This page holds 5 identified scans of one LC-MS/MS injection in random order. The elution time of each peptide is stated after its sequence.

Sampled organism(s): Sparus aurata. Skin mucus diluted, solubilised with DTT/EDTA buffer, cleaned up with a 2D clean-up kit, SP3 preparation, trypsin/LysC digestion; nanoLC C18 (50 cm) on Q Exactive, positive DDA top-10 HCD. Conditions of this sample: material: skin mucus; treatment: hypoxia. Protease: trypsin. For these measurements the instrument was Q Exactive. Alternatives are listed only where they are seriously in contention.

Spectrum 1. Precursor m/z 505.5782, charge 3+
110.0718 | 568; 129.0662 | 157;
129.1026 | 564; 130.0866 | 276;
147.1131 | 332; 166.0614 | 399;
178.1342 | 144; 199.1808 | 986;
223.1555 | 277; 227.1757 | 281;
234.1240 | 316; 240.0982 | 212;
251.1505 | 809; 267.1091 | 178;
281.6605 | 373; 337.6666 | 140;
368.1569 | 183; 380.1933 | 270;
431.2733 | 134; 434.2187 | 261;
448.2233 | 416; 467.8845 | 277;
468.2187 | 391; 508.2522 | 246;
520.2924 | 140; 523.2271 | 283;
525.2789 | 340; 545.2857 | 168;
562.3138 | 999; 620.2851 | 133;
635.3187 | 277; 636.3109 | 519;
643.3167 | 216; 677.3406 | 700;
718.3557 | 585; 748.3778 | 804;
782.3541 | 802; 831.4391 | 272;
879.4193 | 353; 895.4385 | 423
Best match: LHEQQMADMRQK
Confidence in the match: 99%
Interpreted peaks:
147.1131	y1 +K
431.2733	y3 +RQ
562.3138	y4 +M
281.6605	y4(2+)
677.3406	y5 +D
748.3778	y6 +A
879.4193	y7 +M
467.8845	y11(3+)
251.1505	b2 +LH
380.1933	b3 +E
508.2522	b4 +Q
636.3109	b5 +Q
129.1026	y1-H2O
130.0866	y1-NH3
545.2857	y4-NH3
223.1555	a2
267.1091	internal-HE
523.2271	internal-HEQQ
110.0718	imm(H)
468.2187	y11(3+) iso1
Elution time: 19.7 minutes

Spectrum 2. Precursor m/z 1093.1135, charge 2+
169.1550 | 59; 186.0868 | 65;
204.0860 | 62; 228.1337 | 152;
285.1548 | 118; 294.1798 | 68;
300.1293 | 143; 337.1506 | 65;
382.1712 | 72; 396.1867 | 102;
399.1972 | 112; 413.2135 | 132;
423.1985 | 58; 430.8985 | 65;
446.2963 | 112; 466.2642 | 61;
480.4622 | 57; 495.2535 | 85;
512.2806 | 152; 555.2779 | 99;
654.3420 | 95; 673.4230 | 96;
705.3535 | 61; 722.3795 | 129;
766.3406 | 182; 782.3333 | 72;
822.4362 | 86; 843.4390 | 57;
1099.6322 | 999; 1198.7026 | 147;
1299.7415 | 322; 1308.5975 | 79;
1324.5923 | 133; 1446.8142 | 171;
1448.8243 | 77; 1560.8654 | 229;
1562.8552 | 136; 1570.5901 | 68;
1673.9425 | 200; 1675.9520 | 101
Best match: LNGQVLNFTVPLTDQVSVIK
Confidence in the match: 99%
Interpreted peaks:
446.2963	y4
673.4230	y6 +QV
1099.6322	y10
1198.7026	y11 +V
1299.7415	y12 +T
1446.8142	y13 +F
1560.8654	y14 +N
1673.9425	y15 +L
228.1337	b2 +LN
285.1548	b3 +G
413.2135	b4 +Q
512.2806	b5 +V
396.1867	b4-NH3
495.2535	b5-NH3
722.3795	b7-NH3
186.0868	internal-GQ
300.1293	internal-NGQ
399.1972	internal-NGQV
555.2779	internal-PLTDQ
654.3420	internal-PLTDQV
Elution time: 135.7 minutes

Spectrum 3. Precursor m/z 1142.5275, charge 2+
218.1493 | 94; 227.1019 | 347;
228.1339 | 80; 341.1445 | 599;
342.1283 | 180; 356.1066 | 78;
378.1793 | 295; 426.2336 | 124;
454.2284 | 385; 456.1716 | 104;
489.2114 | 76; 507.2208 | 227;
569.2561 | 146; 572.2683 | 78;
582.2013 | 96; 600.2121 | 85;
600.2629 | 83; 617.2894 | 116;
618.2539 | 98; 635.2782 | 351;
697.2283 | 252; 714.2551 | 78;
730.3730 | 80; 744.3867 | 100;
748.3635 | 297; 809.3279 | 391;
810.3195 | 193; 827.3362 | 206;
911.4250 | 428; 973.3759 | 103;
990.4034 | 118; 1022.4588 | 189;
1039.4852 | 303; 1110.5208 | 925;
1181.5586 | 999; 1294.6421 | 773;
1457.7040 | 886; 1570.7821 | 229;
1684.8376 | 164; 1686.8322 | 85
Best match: EEDPENLYLAAQYLQEC(cam)AK
Confidence in the match: 99%
Interpreted peaks:
218.1493	y2 +AK
378.1793	y3 +C(cam)
507.2208	y4 +E
635.2782	y5 +Q
748.3635	y6 +L
911.4250	y7 +Y
1039.4852	y8 +Q
1110.5208	y9 +A
1181.5586	y10 +A
1294.6421	y11 +L
1457.7040	y12 +Y
1570.7821	y13 +L
1684.8376	y14 +N
600.2121	b5
714.2551	b6 +N
827.3362	b7 +L
990.4034	b8 +Y
489.2114	y4-H2O
618.2539	y5-NH3
1022.4588	y8-NH3
356.1066	b3-H2O
582.2013	b5-H2O
697.2283	b6-NH3
809.3279	b7-H2O
810.3195	b7-NH3
973.3759	b8-NH3
227.1019	internal-PE
228.1339	internal-NL
341.1445	internal-PEN
342.1283	internal-EDP
454.2284	internal-PENL
456.1716	internal-DPEN
617.2894	internal-PENLY
730.3730	internal-PENLYL
Elution time: 133.1 minutes

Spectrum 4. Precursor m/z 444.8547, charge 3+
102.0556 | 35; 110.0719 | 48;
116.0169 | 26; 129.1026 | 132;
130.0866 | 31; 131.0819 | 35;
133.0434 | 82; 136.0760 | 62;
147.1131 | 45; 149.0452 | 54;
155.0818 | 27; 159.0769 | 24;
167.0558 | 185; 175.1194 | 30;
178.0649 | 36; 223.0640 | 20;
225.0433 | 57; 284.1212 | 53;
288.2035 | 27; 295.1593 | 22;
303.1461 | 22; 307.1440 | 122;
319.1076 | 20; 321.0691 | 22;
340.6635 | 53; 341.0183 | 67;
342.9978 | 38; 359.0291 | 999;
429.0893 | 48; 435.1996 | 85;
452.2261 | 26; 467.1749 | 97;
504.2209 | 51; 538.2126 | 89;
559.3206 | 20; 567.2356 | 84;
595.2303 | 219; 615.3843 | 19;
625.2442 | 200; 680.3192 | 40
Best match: YRDC(cam)ISAC(cam)C(cam)K
Confidence in the match: 99%
Interpreted peaks:
147.1131	y1 +K
307.1440	y2 +C(cam)
467.1749	y3 +C(cam)
538.2126	y4 +A
625.2442	y5 +S
435.1996	b3 +YRD
595.2303	b4 +C(cam)
129.1026	y1-H2O
130.0866	y1-NH3
303.1461	b2-NH3
567.2356	a4
319.1076	internal-SAC(cam)
133.0434	imm(C(cam))
136.0760	imm(Y)
Elution time: 19.8 minutes

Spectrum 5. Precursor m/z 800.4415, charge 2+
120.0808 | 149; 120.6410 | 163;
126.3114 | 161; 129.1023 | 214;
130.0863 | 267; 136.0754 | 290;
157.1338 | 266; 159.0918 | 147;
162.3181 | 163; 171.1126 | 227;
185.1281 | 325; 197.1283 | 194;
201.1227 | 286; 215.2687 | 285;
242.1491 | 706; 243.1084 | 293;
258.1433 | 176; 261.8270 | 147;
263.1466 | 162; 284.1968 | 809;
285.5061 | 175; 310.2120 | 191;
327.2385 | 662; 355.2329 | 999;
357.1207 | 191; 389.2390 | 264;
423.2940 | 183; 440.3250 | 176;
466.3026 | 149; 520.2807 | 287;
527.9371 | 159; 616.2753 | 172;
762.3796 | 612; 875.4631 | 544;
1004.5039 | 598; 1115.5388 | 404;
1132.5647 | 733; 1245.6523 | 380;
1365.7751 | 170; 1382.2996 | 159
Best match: LGLAIQEINQMIEK
Confidence in the match: 99%
Interpreted peaks:
389.2390	y3 +IEK
520.2807	y4 +M
762.3796	y6 +NQ
875.4631	y7 +I
1004.5039	y8 +E
1132.5647	y9 +Q
1245.6523	y10 +I
171.1126	b2 +LG
284.1968	b3 +L
355.2329	b4 +A
129.1023	y1-H2O
130.0863	y1-NH3
258.1433	y2-H2O
1115.5388	y9-NH3
327.2385	a4
157.1338	internal-LA-CO
185.1281	internal-LA
242.1491	internal-IQ
243.1084	internal-NQ
Elution time: 126.0 minutes